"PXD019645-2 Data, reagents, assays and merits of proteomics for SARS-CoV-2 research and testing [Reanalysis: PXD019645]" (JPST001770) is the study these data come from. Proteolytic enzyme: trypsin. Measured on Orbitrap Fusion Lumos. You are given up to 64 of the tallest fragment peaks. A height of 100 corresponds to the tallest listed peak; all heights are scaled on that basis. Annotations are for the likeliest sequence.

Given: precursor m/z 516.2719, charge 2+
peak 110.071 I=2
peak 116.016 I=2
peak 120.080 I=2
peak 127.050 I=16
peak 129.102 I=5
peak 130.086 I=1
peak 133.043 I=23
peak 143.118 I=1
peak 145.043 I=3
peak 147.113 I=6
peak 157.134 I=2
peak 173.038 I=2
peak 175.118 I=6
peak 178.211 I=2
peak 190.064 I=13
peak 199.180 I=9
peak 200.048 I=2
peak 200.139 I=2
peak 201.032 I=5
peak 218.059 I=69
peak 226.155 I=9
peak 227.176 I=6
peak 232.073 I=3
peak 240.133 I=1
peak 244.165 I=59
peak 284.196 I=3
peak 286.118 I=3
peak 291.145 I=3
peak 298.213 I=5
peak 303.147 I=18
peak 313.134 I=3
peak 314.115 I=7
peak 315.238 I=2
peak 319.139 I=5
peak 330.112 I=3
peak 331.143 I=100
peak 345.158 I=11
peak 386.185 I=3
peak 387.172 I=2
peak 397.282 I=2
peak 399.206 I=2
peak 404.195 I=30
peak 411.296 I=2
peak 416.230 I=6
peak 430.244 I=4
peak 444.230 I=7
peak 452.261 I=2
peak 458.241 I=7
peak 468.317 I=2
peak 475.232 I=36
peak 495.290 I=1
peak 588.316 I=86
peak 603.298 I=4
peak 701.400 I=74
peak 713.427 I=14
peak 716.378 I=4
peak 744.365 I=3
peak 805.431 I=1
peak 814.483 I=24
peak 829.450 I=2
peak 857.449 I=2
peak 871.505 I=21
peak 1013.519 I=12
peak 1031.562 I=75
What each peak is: 147.113 y1, 244.165 y2, 404.195 y3, 475.232 y4, 588.316 y5, 701.400 y6, 814.483 y7, 871.505 y8, 218.059 b2, 331.143 b3, 444.230 b4, 129.102 y1-H2O, 130.086 y1-NH3, 226.155 y2-H2O, 386.185 y3-H2O, 387.172 y3-NH3, 200.048 b2-H2O, 313.134 b3-H2O, 133.043 a1, 190.064 a2, 303.147 a3, 416.230 a4, 199.180 int(LI-CO), 227.176 int(LI), 232.073 int(AC(+57.02)), 284.196 int(GLI), 298.213 int(ILA), 345.158 int(LAC(+57.02)), 397.282 int(GLIL), 411.296 int(LILA), 458.241 int(ILAC(+57.02))
First choice: C(+57.02)GLILAC(+57.02)PK, 99%
Calculated monoisotopic mass: 1030.5304 Da
Precursor error: -1.1 ppm
Observed mass: 1030.529 Da
Order taken from the database: none